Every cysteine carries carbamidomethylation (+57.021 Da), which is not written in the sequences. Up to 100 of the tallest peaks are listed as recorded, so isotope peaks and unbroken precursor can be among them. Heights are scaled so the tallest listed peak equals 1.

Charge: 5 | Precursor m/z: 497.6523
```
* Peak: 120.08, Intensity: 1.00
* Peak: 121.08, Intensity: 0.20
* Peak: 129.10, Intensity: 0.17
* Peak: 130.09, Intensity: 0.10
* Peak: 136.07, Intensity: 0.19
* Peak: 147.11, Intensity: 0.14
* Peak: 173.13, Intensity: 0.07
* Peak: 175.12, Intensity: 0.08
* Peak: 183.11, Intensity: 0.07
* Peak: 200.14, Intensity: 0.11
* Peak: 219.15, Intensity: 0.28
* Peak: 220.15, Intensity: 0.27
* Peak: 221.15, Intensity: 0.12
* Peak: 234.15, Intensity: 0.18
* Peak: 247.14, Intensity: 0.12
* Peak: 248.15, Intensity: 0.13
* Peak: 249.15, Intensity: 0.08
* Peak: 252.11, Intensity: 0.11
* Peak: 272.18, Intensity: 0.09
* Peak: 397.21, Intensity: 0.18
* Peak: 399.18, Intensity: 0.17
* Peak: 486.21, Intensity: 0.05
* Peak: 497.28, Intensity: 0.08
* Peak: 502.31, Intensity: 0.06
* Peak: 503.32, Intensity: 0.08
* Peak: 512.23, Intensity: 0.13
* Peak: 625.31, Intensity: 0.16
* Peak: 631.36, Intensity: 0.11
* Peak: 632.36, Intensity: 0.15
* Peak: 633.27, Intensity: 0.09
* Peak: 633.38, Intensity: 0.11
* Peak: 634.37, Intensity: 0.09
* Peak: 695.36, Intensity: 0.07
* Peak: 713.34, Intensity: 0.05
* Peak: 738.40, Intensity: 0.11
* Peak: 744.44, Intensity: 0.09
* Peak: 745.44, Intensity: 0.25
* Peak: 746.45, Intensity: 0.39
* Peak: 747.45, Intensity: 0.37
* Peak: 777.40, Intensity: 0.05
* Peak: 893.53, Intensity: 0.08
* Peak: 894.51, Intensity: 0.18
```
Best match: FNHFSLNLNTNHGHILLDYSK (90%)
Molecular formula: C113H166N32O32 | Monoisotopic mass: 2483.2346 Da | Error: -3.8 ppm | Bond coverage: 8 of 20 | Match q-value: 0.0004 | Species: Rattus norvegicus | Precursor neutral mass: 2483.225 Da | Residues whose order the peaks leave open: F1-H3, F4-S5, L6-I15
Peak assignments:
120.08	imm(F)
121.08	imm(F) isotope
129.10	y1-H2O
130.09	y1-NH3
136.07	imm(Y)
147.11	y1
234.15	y2
252.11	int. NH
397.21	y3
399.18	b3
486.21	int. NHFS
512.23	y4
625.31	y5
633.27	b5
738.40	y6

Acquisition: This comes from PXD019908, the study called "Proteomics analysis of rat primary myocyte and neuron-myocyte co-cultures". Taxonomy: Rattus norvegicus. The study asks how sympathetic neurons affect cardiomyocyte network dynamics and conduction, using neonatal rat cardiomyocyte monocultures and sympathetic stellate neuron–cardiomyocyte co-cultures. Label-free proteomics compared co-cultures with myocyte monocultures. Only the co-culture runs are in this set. Protease: trypsin. MS instrument: Q Exactive.